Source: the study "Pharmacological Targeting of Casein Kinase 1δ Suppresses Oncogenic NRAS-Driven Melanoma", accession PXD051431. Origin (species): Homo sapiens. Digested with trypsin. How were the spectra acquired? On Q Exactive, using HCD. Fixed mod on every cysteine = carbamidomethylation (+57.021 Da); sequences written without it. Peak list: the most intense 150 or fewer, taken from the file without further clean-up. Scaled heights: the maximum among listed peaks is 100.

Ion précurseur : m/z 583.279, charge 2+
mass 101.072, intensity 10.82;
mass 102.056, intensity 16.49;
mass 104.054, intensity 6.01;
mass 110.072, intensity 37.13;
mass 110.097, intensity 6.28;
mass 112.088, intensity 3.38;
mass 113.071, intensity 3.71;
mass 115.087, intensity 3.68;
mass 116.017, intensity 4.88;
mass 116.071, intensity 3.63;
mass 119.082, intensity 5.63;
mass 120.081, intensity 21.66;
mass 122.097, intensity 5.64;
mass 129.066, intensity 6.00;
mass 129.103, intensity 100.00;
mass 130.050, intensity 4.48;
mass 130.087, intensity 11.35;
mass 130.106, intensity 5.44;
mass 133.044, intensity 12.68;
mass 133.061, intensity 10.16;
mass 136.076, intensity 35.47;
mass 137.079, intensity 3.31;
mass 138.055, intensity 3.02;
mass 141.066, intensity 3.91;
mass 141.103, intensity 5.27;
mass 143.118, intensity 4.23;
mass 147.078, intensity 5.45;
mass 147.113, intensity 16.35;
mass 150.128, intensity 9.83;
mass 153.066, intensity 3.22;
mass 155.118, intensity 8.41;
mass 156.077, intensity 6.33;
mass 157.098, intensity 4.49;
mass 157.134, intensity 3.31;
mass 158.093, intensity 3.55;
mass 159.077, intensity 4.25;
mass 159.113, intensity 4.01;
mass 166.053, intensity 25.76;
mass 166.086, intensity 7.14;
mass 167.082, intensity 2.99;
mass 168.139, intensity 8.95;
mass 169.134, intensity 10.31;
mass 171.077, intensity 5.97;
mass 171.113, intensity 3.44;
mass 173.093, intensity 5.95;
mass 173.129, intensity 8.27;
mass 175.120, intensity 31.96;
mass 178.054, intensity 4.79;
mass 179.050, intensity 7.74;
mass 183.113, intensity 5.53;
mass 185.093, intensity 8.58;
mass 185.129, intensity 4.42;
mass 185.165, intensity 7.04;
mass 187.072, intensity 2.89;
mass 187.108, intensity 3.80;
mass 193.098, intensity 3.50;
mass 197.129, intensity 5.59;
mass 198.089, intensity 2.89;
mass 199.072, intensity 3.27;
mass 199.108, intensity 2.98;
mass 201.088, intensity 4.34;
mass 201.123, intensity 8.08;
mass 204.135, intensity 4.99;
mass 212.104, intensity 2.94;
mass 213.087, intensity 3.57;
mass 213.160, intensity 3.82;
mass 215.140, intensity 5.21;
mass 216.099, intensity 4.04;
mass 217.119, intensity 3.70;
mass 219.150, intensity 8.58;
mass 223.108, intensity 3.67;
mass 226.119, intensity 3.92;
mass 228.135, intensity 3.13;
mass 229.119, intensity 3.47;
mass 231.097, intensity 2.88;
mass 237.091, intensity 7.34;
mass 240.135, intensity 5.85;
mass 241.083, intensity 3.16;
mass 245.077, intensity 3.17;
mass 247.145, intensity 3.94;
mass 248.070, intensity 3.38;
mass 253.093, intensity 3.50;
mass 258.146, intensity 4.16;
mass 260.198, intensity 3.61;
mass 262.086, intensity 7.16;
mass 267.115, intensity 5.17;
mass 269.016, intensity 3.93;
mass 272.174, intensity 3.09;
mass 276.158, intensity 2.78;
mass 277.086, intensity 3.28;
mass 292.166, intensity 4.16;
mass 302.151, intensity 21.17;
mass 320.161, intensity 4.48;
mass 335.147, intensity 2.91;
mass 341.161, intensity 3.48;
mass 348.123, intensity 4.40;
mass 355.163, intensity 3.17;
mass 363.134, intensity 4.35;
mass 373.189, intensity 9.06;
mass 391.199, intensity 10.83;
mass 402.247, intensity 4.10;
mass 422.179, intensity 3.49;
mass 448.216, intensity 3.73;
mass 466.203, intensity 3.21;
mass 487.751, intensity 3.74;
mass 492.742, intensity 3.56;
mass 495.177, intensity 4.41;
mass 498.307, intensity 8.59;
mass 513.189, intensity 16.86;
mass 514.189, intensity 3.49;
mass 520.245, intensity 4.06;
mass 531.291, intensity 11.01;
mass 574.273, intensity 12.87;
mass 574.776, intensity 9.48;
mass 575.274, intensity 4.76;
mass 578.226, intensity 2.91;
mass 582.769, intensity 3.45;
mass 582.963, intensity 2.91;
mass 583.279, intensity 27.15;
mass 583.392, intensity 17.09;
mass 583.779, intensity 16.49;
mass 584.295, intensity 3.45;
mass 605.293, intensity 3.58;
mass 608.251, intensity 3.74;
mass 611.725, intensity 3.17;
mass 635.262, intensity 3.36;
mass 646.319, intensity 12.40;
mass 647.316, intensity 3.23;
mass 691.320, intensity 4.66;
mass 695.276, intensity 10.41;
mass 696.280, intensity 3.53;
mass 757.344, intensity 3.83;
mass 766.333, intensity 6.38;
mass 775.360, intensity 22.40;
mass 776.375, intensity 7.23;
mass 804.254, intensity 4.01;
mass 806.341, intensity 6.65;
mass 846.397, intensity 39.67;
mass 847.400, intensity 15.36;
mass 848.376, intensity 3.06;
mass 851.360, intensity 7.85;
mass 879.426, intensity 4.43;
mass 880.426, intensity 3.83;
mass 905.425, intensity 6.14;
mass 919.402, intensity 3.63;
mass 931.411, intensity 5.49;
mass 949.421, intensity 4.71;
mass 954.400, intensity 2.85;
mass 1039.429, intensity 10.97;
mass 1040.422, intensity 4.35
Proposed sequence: (fo)-YKAEDEVQR
Confidence: 85%
Chemical formula: C49H76N14O19
Monoisotopic mass: 1164.5411 Da
Assignments: immonium Q (101.072), immonium E (102.056), immonium R-NH3 (112.088), immonium Y (136.076), immonium Y isotope (137.079), y1-NH3 (158.093), y1 (175.120), a2 (292.166), b2-H2O (302.151), b2 (320.161), b3-H2O (373.189), b3 (391.199), y3 (402.247), y8 2+ (487.751), b4 (520.245), y4 (531.291), parent-H2O 2+ (574.273), parent-H2O 2+ isotope (574.776), parent-H2O 2+ 2nd isotope (575.274), parent 2+ (583.279), parent 2+ isotope (583.779), y5 (646.319), y6-H2O (757.344), y6 (775.360), y7 (846.397), y7 isotope (847.400)